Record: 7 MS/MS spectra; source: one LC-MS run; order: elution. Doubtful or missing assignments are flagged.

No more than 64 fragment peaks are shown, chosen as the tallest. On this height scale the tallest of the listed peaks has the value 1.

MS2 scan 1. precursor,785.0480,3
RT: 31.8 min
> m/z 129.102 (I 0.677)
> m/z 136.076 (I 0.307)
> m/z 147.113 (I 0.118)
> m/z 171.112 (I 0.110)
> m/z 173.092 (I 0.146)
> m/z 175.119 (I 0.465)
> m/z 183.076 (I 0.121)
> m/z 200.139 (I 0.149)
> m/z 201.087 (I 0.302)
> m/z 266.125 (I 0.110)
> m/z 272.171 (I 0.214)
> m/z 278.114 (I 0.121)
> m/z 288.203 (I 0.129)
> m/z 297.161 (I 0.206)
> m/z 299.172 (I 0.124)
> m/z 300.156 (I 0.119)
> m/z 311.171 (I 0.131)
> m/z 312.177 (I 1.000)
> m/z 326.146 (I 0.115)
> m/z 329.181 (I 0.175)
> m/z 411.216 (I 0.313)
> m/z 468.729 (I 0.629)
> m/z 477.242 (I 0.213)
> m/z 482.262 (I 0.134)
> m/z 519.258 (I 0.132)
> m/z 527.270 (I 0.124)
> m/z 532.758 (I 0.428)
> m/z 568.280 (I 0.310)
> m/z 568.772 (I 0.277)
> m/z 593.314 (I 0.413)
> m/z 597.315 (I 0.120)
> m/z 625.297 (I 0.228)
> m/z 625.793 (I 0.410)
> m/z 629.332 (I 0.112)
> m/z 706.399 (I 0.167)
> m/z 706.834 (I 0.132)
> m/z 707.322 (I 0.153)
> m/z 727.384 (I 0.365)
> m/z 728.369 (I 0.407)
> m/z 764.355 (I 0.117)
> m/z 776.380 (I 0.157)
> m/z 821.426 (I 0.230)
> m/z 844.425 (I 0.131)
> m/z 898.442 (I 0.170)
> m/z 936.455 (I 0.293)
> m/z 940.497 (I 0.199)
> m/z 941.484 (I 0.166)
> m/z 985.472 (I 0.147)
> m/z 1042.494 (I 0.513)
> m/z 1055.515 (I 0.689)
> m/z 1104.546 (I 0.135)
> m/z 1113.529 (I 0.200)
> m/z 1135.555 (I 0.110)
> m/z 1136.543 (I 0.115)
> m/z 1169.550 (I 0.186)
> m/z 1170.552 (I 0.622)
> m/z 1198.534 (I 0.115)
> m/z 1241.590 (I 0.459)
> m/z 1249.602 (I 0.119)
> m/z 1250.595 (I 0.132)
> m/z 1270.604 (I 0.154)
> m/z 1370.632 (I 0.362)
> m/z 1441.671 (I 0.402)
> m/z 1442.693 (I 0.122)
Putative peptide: IRDAHLDDQANYN(deam)VSLTNHR (45%); IRDAHLDDQANYNVSLTN(deam)HR (25%); IRDAHLDDQAN(deam)YNVSLTNHR (25%)
Fragment matches (best match): 136.08 imm. Y | 175.12 y1+ | 278.11 NY internal | 297.16 b5++ | 311.17 LTN-H2O internal | 312.18 y2+ | 329.18 LTN internal | 411.22 b7++ | 468.73 b8++ | 527.27 y4+ | 532.76 b9++ | 568.28 b10++ | 593.31 b5+ | 625.30 b11++ | 706.40 b6+ | 706.83 b12++ | 727.38 y6+ | 764.36 b13++ | 821.43 b7+ | 936.46 b8+ | 941.48 y8+ | 1104.55 y9+ | 1135.56 b10+ | 1249.60 b11+ | 1250.60 b11+ isotope

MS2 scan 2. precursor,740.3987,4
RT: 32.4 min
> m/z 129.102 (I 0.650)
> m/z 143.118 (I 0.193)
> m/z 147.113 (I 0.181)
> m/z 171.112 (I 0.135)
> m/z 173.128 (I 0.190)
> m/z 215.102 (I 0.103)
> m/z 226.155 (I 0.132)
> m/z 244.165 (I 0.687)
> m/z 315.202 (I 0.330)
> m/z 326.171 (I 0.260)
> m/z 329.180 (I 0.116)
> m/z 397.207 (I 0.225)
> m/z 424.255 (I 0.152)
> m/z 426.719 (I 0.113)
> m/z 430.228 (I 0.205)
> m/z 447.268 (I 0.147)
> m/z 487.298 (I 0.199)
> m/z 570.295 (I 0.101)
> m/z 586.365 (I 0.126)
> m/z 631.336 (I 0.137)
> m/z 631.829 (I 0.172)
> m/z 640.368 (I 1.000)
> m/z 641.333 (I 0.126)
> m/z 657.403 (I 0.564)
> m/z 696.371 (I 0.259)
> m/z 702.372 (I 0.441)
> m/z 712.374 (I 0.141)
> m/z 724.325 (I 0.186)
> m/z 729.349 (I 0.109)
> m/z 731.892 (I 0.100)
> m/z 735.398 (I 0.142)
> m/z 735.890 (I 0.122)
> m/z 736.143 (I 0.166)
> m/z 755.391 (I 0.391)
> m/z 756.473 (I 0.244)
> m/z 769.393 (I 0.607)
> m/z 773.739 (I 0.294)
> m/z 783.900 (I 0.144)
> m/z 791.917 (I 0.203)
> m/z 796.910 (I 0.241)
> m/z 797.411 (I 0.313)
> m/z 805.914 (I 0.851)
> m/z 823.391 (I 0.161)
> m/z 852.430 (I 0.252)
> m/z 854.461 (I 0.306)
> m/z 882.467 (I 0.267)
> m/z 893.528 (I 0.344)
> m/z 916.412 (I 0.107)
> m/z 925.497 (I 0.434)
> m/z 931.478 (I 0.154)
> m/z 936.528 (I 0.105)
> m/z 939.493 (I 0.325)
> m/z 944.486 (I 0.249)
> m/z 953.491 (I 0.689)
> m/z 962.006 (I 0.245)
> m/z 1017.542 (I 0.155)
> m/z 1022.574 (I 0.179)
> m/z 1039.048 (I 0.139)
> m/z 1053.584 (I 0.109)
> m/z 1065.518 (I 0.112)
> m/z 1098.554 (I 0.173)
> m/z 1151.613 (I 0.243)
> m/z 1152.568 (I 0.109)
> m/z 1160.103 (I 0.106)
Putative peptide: VRAENAAGISEPSRATPPTKAVDPIDAPK (99%)
Fragment matches: 129.10 y1-H2O+ | 143.12 GI-CO internal | 147.11 y1+ | 171.11 GI internal | 215.10 VD internal | 226.16 y2-H2O+ | 244.17 y2+ | 315.20 y3+ | 326.17 DPI internal | 329.18 AGIS internal | 397.21 TPPT internal | 424.26 PPTK internal | 430.23 y4+ | 570.30 b5+ | 640.37 y6+ | 641.33 b6+ | 702.37 b21+++ | 712.37 b7+ | 735.40 b22+++ | 735.89 precursor-H2O++++ | 736.14 precursor-NH3++++ | 755.39 y7+ | 769.39 b8+ | 773.74 b23+++ | 796.91 b16-H2O++ | 797.41 b16-H2O++ isotope | 805.91 b16++ | 854.46 y8+ | 925.50 y9+ | 944.49 b19-H2O++ | 953.49 b19++ | 1017.54 b20++ | 1039.05 y20++ | 1053.58 y10+ | 1098.55 b11+ | 1160.10 b23++

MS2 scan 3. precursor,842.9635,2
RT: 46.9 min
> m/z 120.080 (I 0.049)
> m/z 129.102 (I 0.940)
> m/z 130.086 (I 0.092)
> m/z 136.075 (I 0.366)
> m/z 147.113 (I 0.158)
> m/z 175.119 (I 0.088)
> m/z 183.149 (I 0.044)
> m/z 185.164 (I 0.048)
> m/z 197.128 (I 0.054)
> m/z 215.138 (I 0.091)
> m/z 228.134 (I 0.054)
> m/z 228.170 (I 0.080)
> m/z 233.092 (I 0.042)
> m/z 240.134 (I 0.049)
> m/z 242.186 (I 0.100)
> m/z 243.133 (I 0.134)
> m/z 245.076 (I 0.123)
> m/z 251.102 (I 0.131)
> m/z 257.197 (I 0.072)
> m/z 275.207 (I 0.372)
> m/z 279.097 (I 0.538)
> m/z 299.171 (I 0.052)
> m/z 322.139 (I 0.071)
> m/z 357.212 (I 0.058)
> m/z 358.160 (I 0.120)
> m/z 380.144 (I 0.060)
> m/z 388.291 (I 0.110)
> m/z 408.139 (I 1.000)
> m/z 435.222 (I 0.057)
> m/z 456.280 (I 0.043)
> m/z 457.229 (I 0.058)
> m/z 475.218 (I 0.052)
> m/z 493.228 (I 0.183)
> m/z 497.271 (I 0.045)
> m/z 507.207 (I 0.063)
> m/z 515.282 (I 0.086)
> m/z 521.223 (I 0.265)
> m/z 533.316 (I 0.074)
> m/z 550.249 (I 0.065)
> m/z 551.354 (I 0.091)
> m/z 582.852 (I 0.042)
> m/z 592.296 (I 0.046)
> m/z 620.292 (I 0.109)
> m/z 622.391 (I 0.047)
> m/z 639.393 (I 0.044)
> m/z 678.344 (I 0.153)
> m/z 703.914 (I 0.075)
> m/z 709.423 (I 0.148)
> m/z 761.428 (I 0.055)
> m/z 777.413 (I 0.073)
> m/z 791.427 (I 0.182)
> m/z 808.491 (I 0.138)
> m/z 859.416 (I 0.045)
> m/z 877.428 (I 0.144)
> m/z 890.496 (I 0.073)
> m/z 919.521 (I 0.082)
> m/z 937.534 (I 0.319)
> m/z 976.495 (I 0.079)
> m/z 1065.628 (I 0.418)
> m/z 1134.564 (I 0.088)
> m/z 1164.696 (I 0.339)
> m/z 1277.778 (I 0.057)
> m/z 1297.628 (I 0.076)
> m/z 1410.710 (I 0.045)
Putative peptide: YDEIVKEVSAYIKK (99%)
Fragment matches: 129.10 y1-H2O+ | 130.09 y1-NH3+ | 136.08 imm. Y | 147.11 y1+ | 215.14 EI-CO internal | 228.17 VK internal | 242.19 IK internal | 243.13 EI internal | 245.08 DE internal | 251.10 a2+ | 257.20 y2-H2O+ | 275.21 y2+ | 279.10 b2+ | 322.14 SAY internal | 357.21 VKE internal | 358.16 DEI internal | 380.14 a3+ | 388.29 y3+ | 408.14 b3+ | 435.22 SAYI internal | 456.28 VKEV internal | 457.23 DEIV internal | 493.23 a4+ | 521.22 b4+ | 533.32 y9++ | 551.35 y4+ | 582.85 y10++ | 592.30 a5+ | 620.29 b5+ | 622.39 y5+ | 639.39 y11++ | 703.91 y12++ | 709.42 y6+ | 761.43 y13++ | 808.49 y7+ | 859.42 b7-H2O+ | 877.43 b7+ | 919.52 y8-H2O+ | 937.53 y8+ | 976.50 b8+ | 1065.63 y9+ | 1134.56 b10+ | 1164.70 y10+ | 1277.78 y11+ | 1297.63 b11+ | 1410.71 b12+

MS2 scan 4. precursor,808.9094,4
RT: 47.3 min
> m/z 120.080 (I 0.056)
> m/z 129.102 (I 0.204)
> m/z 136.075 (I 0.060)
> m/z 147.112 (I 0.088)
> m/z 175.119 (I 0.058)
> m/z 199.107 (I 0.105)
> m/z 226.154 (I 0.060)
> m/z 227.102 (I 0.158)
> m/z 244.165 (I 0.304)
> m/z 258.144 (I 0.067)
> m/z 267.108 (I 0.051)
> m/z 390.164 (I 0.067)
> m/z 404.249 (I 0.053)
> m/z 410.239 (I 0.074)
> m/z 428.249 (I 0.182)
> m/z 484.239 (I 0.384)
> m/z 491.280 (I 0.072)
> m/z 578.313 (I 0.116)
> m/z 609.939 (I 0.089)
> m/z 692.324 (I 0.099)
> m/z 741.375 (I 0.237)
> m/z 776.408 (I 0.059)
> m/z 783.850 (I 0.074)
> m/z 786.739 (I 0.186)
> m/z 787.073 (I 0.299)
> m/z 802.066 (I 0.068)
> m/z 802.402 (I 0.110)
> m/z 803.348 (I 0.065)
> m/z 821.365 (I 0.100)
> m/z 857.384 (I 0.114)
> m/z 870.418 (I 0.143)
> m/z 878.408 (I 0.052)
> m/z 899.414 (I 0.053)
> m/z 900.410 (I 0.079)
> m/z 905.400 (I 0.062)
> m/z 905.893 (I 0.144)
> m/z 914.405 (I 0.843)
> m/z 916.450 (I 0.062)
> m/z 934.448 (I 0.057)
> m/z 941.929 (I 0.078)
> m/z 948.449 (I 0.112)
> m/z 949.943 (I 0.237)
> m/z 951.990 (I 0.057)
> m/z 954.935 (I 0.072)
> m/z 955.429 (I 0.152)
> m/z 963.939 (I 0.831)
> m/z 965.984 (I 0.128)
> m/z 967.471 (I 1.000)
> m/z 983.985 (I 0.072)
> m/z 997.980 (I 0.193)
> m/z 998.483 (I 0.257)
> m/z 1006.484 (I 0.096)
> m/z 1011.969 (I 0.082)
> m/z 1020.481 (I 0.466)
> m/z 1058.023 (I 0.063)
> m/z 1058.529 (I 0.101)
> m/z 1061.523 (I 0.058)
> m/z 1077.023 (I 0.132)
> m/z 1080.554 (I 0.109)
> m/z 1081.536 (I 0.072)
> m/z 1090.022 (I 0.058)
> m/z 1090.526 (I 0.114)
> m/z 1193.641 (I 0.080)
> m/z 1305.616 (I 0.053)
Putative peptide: NGPDTERLPTSHTC(cam)FNVLLLPEYSSKEK (99%)
Fragment matches: 120.08 imm. F | 129.10 y1-H2O+ | 136.08 imm. Y | 147.11 y1+ | 199.11 PT internal | 227.10 PE internal | 258.14 y2-H2O+ | 390.16 PEY internal | 404.25 y3+ | 484.24 y8++ | 491.28 y4+ | 578.31 y5+ | 609.94 b16+++ | 692.32 PEYSSK internal | 741.38 y6+ | 783.85 b14++ | 857.38 b15++ | 870.42 y7+ | 905.40 b16-H2O++ | 905.89 b16-NH3++ | 914.41 b16++ | 954.94 b17-H2O++ | 955.43 b17-NH3++ | 963.94 b17++ | 967.47 y8+ | 1011.97 b18-NH3++ | 1020.48 b18++ | 1077.02 b19++ | 1080.55 y9+ | 1193.64 y10+ | 1305.62 b12+

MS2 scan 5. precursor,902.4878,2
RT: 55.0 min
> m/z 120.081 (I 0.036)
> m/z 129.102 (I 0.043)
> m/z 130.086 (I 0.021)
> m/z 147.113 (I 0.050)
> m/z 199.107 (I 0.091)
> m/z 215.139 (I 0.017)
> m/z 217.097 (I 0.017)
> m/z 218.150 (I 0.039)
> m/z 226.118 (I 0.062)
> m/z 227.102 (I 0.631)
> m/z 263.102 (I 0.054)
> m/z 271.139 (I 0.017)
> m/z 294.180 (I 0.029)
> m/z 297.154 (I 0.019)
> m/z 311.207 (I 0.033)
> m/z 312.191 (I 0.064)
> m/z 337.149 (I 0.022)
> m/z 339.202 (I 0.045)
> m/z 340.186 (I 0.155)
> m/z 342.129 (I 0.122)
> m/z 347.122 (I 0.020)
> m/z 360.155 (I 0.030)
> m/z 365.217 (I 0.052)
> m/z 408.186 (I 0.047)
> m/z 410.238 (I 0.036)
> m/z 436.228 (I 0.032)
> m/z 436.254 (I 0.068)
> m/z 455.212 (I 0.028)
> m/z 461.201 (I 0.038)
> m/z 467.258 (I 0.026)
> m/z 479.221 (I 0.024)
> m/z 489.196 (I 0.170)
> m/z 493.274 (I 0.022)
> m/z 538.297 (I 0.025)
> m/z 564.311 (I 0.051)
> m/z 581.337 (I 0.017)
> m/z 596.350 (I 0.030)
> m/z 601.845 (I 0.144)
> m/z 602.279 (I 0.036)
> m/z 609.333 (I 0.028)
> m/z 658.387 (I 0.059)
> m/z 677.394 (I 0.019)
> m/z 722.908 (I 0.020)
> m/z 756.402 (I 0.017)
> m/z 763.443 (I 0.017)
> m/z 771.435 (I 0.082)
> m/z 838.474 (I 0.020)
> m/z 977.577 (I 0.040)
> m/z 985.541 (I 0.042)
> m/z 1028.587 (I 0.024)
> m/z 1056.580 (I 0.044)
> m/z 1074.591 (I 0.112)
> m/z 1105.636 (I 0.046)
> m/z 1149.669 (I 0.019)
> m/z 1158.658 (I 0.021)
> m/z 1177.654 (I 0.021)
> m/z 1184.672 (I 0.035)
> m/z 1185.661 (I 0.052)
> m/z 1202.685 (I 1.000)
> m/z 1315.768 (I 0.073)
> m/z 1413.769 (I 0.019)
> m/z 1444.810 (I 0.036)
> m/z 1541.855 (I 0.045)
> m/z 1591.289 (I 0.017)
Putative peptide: FDPEIPQTLRLEFAK (99%)
Fragment matches: 120.08 imm. F | 129.10 y1-H2O+ | 130.09 y1-NH3+ | 147.11 y1+ | 199.11 PE-CO internal | 215.14 TL internal | 218.15 y2+ | 226.12 PQ internal | 227.10 PE internal | 263.10 b2+ | 339.20 IPQ internal | 340.19 PEI internal | 342.13 DPE internal | 360.16 b3+ | 365.22 y3+ | 455.21 DPEI internal | 461.20 a4+ | 489.20 b4+ | 596.35 PQTLR internal | 601.85 y10++ | 602.28 b5+ | 658.39 y11++ | 722.91 y12++ | 763.44 y6+ | 771.44 y13++ | 977.58 y8+ | 1105.64 y9+ | 1184.67 y10-H2O+ | 1185.66 y10-NH3+ | 1202.69 y10+ | 1315.77 y11+ | 1444.81 y12+ | 1541.86 y13+

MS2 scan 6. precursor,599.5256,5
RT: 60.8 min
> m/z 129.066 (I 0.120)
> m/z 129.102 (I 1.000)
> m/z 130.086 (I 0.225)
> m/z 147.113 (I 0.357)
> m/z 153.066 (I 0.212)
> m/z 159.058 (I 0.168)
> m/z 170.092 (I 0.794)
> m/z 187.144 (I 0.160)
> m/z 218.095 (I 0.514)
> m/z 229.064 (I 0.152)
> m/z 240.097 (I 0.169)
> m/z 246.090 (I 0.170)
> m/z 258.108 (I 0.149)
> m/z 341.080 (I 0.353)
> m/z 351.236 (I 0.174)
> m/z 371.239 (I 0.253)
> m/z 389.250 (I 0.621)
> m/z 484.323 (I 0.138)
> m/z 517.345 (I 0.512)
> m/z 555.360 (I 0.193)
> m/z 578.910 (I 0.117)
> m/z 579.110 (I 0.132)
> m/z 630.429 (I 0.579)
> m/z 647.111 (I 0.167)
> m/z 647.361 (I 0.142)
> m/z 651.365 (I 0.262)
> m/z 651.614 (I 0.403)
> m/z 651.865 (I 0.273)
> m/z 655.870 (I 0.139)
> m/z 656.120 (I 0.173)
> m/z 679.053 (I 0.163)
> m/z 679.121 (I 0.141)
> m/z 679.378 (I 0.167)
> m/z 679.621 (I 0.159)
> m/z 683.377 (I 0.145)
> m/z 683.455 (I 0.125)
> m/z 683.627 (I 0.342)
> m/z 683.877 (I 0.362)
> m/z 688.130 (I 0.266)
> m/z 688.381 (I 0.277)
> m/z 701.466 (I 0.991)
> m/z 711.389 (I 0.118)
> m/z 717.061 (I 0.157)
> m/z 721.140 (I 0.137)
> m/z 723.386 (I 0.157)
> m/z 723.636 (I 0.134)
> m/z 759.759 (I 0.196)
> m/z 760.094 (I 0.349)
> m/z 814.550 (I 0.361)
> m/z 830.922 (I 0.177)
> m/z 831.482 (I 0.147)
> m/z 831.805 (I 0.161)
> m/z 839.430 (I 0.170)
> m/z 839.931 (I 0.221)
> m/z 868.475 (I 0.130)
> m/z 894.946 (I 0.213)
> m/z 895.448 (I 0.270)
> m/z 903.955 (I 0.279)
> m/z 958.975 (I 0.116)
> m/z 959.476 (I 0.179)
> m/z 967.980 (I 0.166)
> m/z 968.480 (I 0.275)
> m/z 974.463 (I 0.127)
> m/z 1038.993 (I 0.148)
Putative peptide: NMEQTIKDLQHRLDEAEQIALKGGKK (90%)
Fragment matches: 129.10 y1-H2O+ | 130.09 y1-NH3+ | 147.11 y1+ | 218.10 a2+ | 229.06 b2-NH3+ | 246.09 b2+ | 351.24 y7++ | 371.24 y4-H2O+ | 389.25 y4+ | 517.35 y5+ | 630.43 y6+ | 701.47 y7+ | 717.06 y19+++ | 759.76 y20+++ | 760.09 y20+++ isotope | 814.55 y8+

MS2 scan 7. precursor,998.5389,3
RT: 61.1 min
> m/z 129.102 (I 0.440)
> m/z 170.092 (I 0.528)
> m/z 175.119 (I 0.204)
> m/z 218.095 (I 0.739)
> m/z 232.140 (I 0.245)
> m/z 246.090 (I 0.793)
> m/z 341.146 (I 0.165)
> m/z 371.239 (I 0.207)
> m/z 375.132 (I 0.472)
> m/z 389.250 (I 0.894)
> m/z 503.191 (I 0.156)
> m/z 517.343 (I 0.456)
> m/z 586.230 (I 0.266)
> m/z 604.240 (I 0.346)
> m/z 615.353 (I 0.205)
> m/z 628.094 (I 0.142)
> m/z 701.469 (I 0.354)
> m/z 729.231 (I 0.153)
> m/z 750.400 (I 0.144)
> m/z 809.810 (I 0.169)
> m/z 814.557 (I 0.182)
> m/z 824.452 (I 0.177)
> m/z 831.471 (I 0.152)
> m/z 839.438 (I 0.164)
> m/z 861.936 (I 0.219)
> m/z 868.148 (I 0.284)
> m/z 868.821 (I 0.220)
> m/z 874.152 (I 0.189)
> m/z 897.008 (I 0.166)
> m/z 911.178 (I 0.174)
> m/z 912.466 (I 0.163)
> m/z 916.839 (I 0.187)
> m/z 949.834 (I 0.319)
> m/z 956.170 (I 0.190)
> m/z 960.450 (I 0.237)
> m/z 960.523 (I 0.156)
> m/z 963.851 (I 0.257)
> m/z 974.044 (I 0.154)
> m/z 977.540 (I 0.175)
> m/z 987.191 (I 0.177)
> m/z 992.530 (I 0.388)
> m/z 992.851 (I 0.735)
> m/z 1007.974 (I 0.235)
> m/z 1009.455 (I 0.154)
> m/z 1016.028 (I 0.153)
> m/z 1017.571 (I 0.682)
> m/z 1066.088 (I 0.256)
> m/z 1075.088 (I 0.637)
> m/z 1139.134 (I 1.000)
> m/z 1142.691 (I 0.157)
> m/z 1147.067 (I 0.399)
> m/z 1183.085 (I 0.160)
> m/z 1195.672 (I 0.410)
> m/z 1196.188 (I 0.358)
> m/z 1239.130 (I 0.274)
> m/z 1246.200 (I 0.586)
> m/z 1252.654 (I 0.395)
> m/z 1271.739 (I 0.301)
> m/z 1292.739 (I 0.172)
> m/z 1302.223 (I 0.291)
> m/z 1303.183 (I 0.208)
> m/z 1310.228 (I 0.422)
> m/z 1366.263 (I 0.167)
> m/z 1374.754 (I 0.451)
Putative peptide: NMEQTIKDLQHRLDEAEQIALKGGKK (99%)
Fragment matches: 129.10 y1-H2O+ | 218.10 a2+ | 246.09 b2+ | 371.24 y4-H2O+ | 375.13 b3+ | 389.25 y4+ | 503.19 b4+ | 517.34 y5+ | 586.23 b5-H2O+ | 604.24 b5+ | 701.47 y7+ | 814.56 y8+ | 861.94 b14++ | 897.01 y16++ | 916.84 y24+++ | 960.45 b8+ | 960.52 y25+++ | 992.53 precursor-H2O+++ | 992.85 precursor-NH3+++ | 1017.57 y18++ | 1066.09 y19-H2O++ | 1075.09 y19++ | 1139.13 y20++ | 1142.69 y11+ | 1147.07 b19++ | 1195.67 y21++ | 1239.13 b21++ | 1246.20 y22++ | 1271.74 y12+ | 1303.18 b22++ | 1310.23 y23++ | 1366.26 y24-NH3++ | 1374.75 y24++

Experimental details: Taxonomy: Homo sapiens. Sample details: clinical group: histologically normal; time: fetal; material: heart; extract: basic reversed-phase peptide fractionation; method: basic reversed-phase fractionation, LTQ Orbitrap Elite; fraction: 27. The protease here was trypsin. Precursor fragmentation: HCD.